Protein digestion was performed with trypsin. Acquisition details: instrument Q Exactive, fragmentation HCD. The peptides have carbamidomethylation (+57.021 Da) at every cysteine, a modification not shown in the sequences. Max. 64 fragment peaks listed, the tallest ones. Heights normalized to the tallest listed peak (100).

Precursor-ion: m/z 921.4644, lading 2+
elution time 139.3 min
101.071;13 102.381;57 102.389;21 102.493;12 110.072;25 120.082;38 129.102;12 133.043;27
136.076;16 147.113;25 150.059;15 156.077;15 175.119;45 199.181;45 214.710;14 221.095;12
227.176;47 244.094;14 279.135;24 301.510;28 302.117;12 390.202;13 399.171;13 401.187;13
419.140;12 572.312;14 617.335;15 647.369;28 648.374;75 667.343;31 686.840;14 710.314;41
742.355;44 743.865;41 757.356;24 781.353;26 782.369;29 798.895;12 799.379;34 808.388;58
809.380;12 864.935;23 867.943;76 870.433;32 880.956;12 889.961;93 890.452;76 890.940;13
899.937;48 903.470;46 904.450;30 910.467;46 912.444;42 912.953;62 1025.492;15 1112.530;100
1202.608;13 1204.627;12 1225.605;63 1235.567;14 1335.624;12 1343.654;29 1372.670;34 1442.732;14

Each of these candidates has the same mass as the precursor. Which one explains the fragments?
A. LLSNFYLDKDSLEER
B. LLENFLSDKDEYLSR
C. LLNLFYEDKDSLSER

Result: B, LLENFLSDKDEYLSR. Matches among the b and y ions: 4 for A, 14 for B and 4 for C.

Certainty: 99%
Assignments: y1 (175.12), y5 (667.34), y6 (782.37), y7 (910.47), y8 (1025.49), y9 (1112.53), y10 (1225.61), y11 (1372.67), y11^2 (686.84), y12^2 (743.87), y13^2 (808.39), y14^2 (864.94), b2 (227.18), b5 (617.34), y13-H2O^2 (799.38), a2 (199.18), precursor-NH3^2 (912.95), immonium F (120.08), immonium Y (136.08)